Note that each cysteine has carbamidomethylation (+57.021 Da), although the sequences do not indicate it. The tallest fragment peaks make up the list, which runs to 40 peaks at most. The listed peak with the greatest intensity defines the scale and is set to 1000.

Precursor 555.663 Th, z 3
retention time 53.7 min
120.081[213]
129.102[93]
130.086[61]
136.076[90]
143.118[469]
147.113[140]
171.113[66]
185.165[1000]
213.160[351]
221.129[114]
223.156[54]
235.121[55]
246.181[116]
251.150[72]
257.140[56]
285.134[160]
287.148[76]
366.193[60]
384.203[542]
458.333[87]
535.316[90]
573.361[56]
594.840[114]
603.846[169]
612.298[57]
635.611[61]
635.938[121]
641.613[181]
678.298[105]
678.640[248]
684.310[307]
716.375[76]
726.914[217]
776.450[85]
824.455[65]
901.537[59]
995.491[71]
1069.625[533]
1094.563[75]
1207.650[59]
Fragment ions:
y1	147.113
y2	246.181
y4	458.333
y5	573.361
y8	901.537
y10	1069.625
y10²⁺	535.316
y11²⁺	603.846
y13²⁺	726.914
y14²⁺	776.450
b2	213.160
b11	1207.650
y1-H2O	129.102
y1-NH3	130.086
y11-H2O²⁺	594.840
a2	185.165
int(HP)	235.121
int(FH-CO)	257.140
int(FH)	285.134
int(VFH)	384.203
int(PASQLD)	612.298
imm F	120.081
Best match: LVVFHPASQLDVLVK
Confidence: 99%
Formula: C79H129N19O20; Theoretical neutral mass: 1663.9661 Da; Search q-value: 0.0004; Source protein: Nodal modulator 1 (PSYICH_LOCUS4463, A0A9P0GB56); Protein positions: 967-981; Organism: Psylliodes chrysocephalus

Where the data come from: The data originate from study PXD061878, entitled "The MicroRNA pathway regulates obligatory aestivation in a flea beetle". The sample material stems from Psylliodes chrysocephalus. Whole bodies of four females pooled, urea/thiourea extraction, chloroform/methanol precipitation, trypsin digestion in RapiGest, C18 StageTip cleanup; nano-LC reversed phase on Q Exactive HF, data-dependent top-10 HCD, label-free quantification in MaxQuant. Recorded for this sample: material: whole body, adult females (pool of 4). The protease here was trypsin. Spectra were acquired by HCD fragmentation.